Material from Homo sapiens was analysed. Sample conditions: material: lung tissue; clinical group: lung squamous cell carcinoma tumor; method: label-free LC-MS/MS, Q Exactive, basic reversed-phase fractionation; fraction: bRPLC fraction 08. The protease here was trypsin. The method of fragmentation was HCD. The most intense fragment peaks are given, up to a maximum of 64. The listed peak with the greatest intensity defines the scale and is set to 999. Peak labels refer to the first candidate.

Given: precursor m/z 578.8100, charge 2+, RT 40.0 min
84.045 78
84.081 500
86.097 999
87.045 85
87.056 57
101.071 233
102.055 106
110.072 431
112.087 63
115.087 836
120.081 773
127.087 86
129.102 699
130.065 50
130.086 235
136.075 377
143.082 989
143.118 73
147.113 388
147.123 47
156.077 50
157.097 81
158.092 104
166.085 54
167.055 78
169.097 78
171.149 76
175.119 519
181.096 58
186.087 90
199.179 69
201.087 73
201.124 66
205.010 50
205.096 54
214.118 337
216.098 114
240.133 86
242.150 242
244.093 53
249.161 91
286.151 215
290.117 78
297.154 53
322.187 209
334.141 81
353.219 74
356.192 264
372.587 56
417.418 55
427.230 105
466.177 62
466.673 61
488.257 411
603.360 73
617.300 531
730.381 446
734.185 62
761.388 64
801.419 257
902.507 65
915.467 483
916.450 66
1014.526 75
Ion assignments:
175.119 → y1 +R
488.257 → y4 +AQN
617.300 → y5 +E
730.381 → y6 +L
801.419 → y7 +A
915.467 → y8 +N
1014.526 → y9 +V
143.082 → b1 +[Carbamyl]-V
242.150 → b2 +V
356.192 → b3 +N
427.230 → b4 +A
158.092 → y1-NH3
115.087 → a1
186.087 → internal NA
201.087 → internal EA
214.118 → internal VN
84.045 → imm. E-H2O
86.097 → imm. L/I
87.056 → imm. N
101.071 → imm. Q
102.055 → imm. E
112.087 → imm. R-NH3
Ranked matches:
1) [Carbamyl]-VVNALEAQNR [very strong, 98%]
Explained intensity: 55% | Backbone bonds with an ion: 7 of 9 | Species: Homo sapiens | Observed mass: 1155.605 Da | Stretches of unproven order: A7-N9